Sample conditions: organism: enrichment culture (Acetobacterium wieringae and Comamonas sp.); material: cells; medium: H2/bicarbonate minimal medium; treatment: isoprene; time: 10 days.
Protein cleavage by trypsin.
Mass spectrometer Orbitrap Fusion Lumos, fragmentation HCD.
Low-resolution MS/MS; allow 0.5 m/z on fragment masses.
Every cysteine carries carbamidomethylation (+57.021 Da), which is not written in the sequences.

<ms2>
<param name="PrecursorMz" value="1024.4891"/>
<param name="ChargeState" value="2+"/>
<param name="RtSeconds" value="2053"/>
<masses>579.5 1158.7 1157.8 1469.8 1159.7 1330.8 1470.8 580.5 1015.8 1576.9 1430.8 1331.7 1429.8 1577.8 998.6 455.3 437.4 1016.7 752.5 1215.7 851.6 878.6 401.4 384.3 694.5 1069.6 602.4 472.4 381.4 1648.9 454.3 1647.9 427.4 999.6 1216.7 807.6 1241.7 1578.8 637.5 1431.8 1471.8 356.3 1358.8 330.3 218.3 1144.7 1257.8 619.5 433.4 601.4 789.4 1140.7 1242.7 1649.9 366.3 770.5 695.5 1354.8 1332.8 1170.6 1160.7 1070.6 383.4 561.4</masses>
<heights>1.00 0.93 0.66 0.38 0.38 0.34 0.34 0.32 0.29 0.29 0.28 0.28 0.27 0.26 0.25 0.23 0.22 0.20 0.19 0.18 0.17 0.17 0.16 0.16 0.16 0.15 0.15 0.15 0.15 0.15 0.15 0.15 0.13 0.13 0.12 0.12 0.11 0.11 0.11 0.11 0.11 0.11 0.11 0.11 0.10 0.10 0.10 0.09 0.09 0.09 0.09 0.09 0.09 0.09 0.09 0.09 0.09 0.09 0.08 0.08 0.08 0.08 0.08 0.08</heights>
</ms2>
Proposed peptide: TGGNAAFVDAEHALDPTYAK (firm)
Modified residues: none
Chemical formula: C90H134N24O31
Precursor mass error: -0.5 ppm
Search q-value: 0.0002
Observed mass: 2046.964 Da
Labelled peaks:
218.3,y(2)
381.4,y(3)
579.5,y(5)
694.5,y(6)
807.6,y(7)
878.6,y(8)
1144.7,y(10)
1215.7,y(11)
1330.8,y(12)
1429.8,y(13)
1576.9,y(14)
1647.9,y(15)
330.3,b(4)
401.4,b(5)
472.4,b(6)
619.5,b(7)
1170.6,b(12)
1241.7,b(13)
1354.8,b(14)
1469.8,b(15)
561.4,y(5)-H2O
998.6,y(9)-NH3
384.3,b(5)-NH3
454.3,b(6)-H2O
455.3,b(6)-NH3
601.4,b(7)-H2O
602.4,b(7)-NH3
580.5,y(5) iso1
695.5,y(6) iso1
999.6,y(9)-NH3 iso1
1216.7,y(11) iso1
1242.7,b(13) iso1
1331.7,y(12) iso1
1430.8,y(13) iso1
1470.8,b(15) iso1
1577.8,y(14) iso1
1648.9,y(15) iso1